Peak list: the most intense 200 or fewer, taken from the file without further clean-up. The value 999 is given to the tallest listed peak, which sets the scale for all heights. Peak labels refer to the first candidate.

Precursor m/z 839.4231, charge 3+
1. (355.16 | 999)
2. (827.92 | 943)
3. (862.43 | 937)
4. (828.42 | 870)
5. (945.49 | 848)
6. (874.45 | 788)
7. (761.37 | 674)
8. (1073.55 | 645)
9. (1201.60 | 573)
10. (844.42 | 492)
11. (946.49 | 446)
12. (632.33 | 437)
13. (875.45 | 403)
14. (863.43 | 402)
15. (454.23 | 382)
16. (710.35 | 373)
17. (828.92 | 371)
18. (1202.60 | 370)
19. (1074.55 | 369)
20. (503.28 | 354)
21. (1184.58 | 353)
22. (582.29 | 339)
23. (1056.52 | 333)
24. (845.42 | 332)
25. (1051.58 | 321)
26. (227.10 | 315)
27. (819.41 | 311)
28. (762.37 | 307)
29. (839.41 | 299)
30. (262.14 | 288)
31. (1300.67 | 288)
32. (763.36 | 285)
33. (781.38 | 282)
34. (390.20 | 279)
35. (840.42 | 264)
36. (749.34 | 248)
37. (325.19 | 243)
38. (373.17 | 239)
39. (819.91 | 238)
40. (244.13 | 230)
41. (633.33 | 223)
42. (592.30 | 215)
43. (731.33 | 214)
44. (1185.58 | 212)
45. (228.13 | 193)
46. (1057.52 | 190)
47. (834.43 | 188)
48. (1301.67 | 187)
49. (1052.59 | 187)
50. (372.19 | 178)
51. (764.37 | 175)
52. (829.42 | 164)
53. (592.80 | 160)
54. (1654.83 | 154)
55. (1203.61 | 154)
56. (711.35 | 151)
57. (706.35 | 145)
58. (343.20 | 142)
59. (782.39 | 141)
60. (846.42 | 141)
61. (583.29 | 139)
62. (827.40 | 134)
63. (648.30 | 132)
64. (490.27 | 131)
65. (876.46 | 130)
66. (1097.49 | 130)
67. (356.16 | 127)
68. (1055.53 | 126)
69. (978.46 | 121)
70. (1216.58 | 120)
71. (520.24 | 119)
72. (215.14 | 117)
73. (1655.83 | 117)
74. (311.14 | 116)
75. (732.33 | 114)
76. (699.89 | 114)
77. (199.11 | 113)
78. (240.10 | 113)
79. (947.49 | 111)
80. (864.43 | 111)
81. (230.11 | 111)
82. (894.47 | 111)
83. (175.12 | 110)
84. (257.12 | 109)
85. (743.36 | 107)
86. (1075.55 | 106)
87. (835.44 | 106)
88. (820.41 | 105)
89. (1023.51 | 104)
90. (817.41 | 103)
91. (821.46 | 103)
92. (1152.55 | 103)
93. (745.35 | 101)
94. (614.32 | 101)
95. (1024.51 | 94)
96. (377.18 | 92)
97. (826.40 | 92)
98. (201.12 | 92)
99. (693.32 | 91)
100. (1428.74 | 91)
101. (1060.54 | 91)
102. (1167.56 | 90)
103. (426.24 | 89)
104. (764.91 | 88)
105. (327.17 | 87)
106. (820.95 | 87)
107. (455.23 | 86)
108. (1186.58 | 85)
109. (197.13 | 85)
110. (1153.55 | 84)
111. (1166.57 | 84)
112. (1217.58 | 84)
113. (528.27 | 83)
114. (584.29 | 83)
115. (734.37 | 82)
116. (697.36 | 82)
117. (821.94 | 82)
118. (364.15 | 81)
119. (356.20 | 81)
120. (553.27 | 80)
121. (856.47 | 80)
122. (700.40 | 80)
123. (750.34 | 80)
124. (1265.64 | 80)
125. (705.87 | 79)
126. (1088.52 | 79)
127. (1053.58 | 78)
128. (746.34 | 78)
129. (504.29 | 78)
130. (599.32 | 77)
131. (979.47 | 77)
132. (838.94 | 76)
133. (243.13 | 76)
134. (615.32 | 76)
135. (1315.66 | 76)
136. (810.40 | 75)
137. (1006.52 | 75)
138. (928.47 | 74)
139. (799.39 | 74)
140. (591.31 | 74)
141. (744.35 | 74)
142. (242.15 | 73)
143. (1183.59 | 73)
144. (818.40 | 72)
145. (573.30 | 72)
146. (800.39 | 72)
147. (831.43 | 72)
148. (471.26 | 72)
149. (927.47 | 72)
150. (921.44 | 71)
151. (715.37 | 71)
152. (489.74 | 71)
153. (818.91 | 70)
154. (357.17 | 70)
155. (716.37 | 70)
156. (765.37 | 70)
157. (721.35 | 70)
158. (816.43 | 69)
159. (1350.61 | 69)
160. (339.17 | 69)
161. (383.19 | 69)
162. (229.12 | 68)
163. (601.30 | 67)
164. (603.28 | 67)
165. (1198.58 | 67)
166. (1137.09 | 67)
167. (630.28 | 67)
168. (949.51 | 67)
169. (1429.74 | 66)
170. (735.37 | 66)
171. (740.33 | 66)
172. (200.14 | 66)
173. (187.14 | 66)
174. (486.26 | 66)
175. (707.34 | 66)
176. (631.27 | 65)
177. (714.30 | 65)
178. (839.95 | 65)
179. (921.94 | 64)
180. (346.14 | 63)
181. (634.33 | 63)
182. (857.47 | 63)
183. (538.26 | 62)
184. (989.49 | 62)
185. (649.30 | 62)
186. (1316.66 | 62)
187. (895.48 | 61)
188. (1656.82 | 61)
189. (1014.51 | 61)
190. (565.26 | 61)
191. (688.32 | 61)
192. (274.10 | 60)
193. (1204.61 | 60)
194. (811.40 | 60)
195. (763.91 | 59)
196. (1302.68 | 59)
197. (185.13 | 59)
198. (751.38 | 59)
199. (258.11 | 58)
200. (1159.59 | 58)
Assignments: 262.14 -> y2, 390.20 -> y3, 503.28 -> y4, 632.33 -> y5, 761.37 -> y6, 874.45 -> y7, 945.49 -> y8, 1073.55 -> y9, 1201.60 -> y10, 601.30 -> y10(2+), 1300.67 -> y11, 1428.74 -> y12, 1654.83 -> y14, 827.92 -> y14(2+), 215.14 -> b2, 343.20 -> b3, 490.27 -> b4, 591.31 -> b5, 763.36 -> b7, 862.43 -> b8, 1088.52 -> b10, 1216.58 -> b11, 1315.66 -> b12, 244.13 -> y2-18, 372.19 -> y3-18, 373.17 -> y3-17, 486.26 -> y4-17, 614.32 -> y5-18, 743.36 -> y6-18, 927.47 -> y8-18, 928.47 -> y8-17, 1055.53 -> y9-18, 1056.52 -> y9-17, 528.27 -> y9-18(2+), 1183.59 -> y10-18, 1184.58 -> y10-17, 592.30 -> y10-18(2+), 705.87 -> y12-18(2+), 819.41 -> y14-17(2+), 197.13 -> b2-18, 325.19 -> b3-18, 573.30 -> b5-18, 688.32 -> b6-18, 745.35 -> b7-18, 746.34 -> b7-17, 844.42 -> b8-18, 1198.58 -> b11-18, 187.14 -> a2, 735.37 -> a7, 834.43 -> a8, 1060.54 -> a10, 185.13 -> int. AL, 199.11 -> int. PE-28, 200.14 -> int. QV-28, 227.10 -> int. PE, 228.13 -> int. QV, 230.11 -> int. TQ, 240.10 -> int. EQ-18, 242.15 -> int. LQ, 243.13 -> int. LE, 257.12 -> int. QQ, 258.11 -> int. EQ, 274.10 -> int. TDG, 339.17 -> int. EQV-18, 346.14 -> int. FTD-18, 355.16 -> int. PEQ, 357.17 -> int. EQV, 364.15 -> int. FTD, 377.18 -> int. TQF, 383.19 -> int. GVPE, 454.23 -> int. VPEQ, 582.29 -> int. PEQVQ, 710.35 -> int. PEQVQQ, 455.23 -> int. VPEQ+i, 504.29 -> y4+i, 583.29 -> int. PEQVQ+i, 584.29 -> int. PEQVQ+2i, 592.80 -> y10-18(2+)+i, 615.32 -> y5-18+i, 633.33 -> y5+i, 711.35 -> int. PEQVQQ+i, 744.35 -> y6-18+i, 762.37 -> y6+i, 764.37 -> b7+i, 819.91 -> y14-17(2+)+i, 820.41 -> y14-17(2+)+2i, 828.42 -> y14(2+)+i, 828.92 -> y14(2+)+2i, 829.42 -> y14(2+)+3i, 835.44 -> a8+i, 845.42 -> b8-18+i, 846.42 -> b8-18+2i, 863.43 -> b8+i, 864.43 -> b8+2i, 875.45 -> y7+i, 876.46 -> y7+2i, 946.49 -> y8+i, 947.49 -> y8+2i, 1057.52 -> y9-17+i, 1074.55 -> y9+i, 1075.55 -> y9+2i, 1185.58 -> y10-17+i, 1186.58 -> y10-17+2i, 1202.60 -> y10+i, 1203.61 -> y10+2i, 1204.61 -> y10+3i, 1217.58 -> b11+i, 1301.67 -> y11+i, 1302.68 -> y11+2i, 1316.66 -> b12+i, 1429.74 -> y12+i, 1655.83 -> y14+i, 1656.82 -> y14+2i
Candidates, best first:
1. ITQFTDGVPEQVQQALEELQDK	0.99
Formula: C109H174N28O40; Calculated monoisotopic mass: 2515.2442 Da; Mass error: +1.3 ppm; Explained intensity: 74%; Bonds covered: 17 of 21; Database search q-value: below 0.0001; Neutral mass: 2515.247 Da; Order taken from the database: I1-T2, D6-G7, P9-E10, D21-K22

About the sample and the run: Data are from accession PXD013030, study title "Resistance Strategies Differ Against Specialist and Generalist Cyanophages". Sample conditions: organism: Synechococcus; treatment: cyanophage infection. Digested with trypsin. Instrument = Q Exactive; fragmentation = HCD.